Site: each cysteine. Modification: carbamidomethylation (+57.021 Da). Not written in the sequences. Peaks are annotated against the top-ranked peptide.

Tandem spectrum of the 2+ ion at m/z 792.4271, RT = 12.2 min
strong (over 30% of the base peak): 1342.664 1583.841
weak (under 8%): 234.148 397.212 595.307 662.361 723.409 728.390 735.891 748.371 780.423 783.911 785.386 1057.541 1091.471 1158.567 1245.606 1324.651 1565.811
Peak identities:
234.148	y2
397.212	y3
595.307	y5
723.409	y6
780.423	y7
1057.541	y9
1158.567	y10
1245.606	y11
1342.664	y12
735.891	y13++
1324.651	y12-H2O
783.911	parent-NH3++
1583.841	parent
Match: IKPSTYNGKPTYSK
P(correct): 99%
Alternatives: none close
Mods: none
Elemental formula: C72H114N18O22
Precursor error: +2.6 ppm
Intensity explained: 94%
Bonds covered: 10 of 13
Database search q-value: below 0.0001
Protein's organism: Flavobacterium johnsoniae
Precursor neutral mass: 1582.840 Da

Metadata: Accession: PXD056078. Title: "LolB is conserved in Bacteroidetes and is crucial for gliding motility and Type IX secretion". The biological material was derived from Flavobacterium johnsoniae. The digesting enzyme was trypsin. MS instrument: timsTOF Pro.